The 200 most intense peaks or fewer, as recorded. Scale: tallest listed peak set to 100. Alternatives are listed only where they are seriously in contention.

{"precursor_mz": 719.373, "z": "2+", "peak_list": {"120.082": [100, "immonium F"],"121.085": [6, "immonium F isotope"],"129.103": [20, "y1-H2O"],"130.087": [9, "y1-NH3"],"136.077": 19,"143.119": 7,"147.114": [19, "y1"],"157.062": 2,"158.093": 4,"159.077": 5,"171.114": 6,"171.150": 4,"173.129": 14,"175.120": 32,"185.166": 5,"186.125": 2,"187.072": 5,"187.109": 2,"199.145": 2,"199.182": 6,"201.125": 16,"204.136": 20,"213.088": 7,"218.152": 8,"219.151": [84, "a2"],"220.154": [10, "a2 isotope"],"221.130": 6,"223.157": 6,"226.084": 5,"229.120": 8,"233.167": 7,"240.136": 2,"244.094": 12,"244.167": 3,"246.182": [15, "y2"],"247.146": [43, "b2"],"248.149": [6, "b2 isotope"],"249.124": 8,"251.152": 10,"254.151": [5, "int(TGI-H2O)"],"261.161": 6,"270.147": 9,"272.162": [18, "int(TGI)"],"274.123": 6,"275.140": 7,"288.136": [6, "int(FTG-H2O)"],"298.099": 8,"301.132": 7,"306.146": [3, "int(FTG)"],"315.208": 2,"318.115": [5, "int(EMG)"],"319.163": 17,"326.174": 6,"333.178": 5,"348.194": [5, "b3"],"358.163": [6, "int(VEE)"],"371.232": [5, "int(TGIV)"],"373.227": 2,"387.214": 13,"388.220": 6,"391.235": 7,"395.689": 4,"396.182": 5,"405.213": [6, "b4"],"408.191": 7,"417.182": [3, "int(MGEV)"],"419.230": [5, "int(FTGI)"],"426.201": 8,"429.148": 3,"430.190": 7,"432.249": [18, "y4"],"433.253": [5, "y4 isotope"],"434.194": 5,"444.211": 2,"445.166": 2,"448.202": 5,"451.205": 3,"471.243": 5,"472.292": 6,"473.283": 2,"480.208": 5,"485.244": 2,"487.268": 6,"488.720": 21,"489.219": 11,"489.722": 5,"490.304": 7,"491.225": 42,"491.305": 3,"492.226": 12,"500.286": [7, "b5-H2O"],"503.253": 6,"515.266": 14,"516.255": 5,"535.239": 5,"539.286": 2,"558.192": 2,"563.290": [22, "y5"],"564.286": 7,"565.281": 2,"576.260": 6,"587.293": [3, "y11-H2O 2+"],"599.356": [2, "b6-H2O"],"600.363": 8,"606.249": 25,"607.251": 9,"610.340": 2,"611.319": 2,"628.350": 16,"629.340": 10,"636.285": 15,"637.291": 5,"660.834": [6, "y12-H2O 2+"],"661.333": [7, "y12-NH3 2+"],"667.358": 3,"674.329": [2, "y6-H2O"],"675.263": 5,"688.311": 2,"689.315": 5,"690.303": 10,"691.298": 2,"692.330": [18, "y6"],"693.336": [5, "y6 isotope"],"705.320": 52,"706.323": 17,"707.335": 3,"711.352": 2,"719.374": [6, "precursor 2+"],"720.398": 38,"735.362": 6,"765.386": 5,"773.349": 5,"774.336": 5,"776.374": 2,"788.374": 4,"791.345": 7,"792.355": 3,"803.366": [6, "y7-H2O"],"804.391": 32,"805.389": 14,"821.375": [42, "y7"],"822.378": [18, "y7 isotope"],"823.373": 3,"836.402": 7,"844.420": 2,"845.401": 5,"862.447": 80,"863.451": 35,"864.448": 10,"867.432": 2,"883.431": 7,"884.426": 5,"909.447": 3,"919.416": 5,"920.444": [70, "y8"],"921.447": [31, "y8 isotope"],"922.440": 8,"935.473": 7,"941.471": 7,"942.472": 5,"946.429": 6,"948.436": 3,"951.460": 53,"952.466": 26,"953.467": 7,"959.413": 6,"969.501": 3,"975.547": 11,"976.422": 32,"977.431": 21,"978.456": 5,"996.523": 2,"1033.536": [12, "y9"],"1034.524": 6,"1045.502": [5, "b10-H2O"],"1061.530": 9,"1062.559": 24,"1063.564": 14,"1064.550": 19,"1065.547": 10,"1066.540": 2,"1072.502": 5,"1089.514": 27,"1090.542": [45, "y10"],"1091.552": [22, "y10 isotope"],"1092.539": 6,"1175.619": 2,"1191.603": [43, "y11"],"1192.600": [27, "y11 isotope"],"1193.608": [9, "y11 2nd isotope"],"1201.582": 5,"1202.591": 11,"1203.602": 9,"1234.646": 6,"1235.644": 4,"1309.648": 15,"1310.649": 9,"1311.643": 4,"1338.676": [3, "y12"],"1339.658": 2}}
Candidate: VFTGIVEEMGEVK, high
Modifications: none
Elemental formula: C64H104N14O21S
Calculated monoisotopic mass: 1436.7221 Da
Intensity explained: 36%
Bond coverage: 11 of 12
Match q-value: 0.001
Order taken from the database: G10-E11

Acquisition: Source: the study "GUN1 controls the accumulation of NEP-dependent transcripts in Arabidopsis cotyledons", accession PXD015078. Taxonomy: Arabidopsis thaliana. Digestion was done with trypsin. Analysis was carried out on Q Exactive.